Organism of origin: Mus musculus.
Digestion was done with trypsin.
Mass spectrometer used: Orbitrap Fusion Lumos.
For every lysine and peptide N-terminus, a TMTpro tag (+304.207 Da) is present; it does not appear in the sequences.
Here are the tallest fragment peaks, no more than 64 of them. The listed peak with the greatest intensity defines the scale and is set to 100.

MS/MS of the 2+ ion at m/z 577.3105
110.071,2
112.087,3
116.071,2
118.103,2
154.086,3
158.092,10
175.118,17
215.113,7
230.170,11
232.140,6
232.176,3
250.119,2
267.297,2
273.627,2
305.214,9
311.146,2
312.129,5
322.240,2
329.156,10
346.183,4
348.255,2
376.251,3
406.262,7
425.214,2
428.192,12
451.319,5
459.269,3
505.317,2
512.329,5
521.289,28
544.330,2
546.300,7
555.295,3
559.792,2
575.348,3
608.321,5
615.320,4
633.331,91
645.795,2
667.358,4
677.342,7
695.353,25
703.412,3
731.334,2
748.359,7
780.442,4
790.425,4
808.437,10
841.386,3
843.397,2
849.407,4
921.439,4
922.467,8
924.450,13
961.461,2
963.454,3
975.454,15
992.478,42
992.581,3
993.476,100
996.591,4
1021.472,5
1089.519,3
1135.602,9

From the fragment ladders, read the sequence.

A neutral mass of 1152.606 Da follows from the precursor at m/z 577.3105 with charge 2+.

y series (read from the C-terminus; start 19.018, water plus a proton):
y1 175.118: +156.100 = R
y2 232.140: +57.022 = G
y3 346.183: +114.043 = N
y4 459.269: +113.086 = L/I
y5 546.300: +87.031 = S
y6 633.331: +87.031 = S
y7 748.359: +115.028 = D
Delta (MH+ - last y): 405.25 = T with the terminal +304.21

b series | from N-terminus | start H+ (1.007):
b1 406.262: +405.255 = T with the terminal +304.21
b2 521.289: +115.027 = D
b3 608.321: +87.032 = S
b4 695.353: +87.032 = S
b5 808.437: +113.084 = L/I
Mass difference, last b ion to MH+ minus H2O: 327.17 = a gap (residues unknown)

Match: TDSSLNGR, calculated mass 1152.606 Da. The steps do not tell L from I, so the letters chosen there are not shown by the ladders.

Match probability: 99%
Ions assigned: 112.087 = imm. R-17, 158.092 = y1-17, 175.118 = y1, 215.113 = y2-17, 232.140 = y2, 305.214 = tag ion, 329.156 = y3-17, 346.183 = y3, 406.262 = b1, 459.269 = y4, 521.289 = b2, 546.300 = y5, 608.321 = b3, 615.320 = y6-18, 633.331 = y6, 667.358 = a4, 677.342 = b4-18, 695.353 = b4, 731.334 = y7-17, 748.359 = y7, 780.442 = a5, 790.425 = b5-18, 808.437 = b5